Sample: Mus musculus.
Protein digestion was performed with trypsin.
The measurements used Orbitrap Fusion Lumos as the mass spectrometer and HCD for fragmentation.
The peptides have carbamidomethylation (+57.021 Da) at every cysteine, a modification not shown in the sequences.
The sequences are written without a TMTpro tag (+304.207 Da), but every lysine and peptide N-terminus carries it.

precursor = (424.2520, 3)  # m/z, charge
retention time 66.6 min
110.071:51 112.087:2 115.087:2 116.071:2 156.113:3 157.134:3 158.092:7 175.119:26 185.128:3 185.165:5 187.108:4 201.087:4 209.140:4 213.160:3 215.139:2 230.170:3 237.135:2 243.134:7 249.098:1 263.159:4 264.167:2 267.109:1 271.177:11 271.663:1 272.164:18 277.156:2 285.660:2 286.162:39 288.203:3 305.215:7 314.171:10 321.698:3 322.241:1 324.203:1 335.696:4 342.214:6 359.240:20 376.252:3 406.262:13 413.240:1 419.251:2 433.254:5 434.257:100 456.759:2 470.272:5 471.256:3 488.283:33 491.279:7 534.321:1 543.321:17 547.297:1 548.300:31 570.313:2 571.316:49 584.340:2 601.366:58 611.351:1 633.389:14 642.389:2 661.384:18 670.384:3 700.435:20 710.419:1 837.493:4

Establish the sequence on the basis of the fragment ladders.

The precursor's neutral mass is 1269.734 Da, given m/z 424.2520 and charge 3+.

The y series is read from the C-terminus and starts from water plus a proton (19.018):
y1 175.119: +156.101 = R
y2 288.203: +113.084 = L/I
y3 359.240: +71.037 = A
y4 488.283: +129.043 = E
y5 601.366: +113.083 = L/I
y6 700.435: +99.069 = V
y7 837.493: +137.058 = H
Taking the last y ion from MH+ leaves 433.25 = E with the terminal +304.21

In the b series, reading runs from the N-terminus and begins at a proton (1.007):
b1 434.257: +433.250 = E with the terminal +304.21
b2 571.316: +137.059 = H
b3 670.384: +99.068 = V

Record: peptide EHVIEALR, matched; mass 1269.737 Da, calculated. The masses do not tell L from I, so that choice is not read from the ladders.

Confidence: 0.99
Peak labels:
110.071: imm. H
112.087: imm. R-NH3
157.134: AL-CO internal
158.092: y1-NH3+
175.119: y1+
185.128: AL internal
185.165: VI-CO internal
201.087: EA internal
209.140: HV-CO internal
213.160: VI internal
215.139: IE-CO internal
237.135: HV internal
243.134: IE internal
271.177: y2-NH3+
277.156: b2-H2O++
286.162: b2++
288.203: y2+
305.215: tag ion
314.171: IEA internal
335.696: b3++
342.214: y3-NH3+
359.240: y3+
406.262: a1+
413.240: VIEA internal
419.251: y7++
434.257: b1+
456.759: b5++
470.272: y4-H2O+
471.256: y4-NH3+
488.283: y4+
543.321: a2+
571.316: b2+
584.340: y5-NH3+
601.366: y5+
642.389: a3+
670.384: b3+
700.435: y6+
837.493: y7+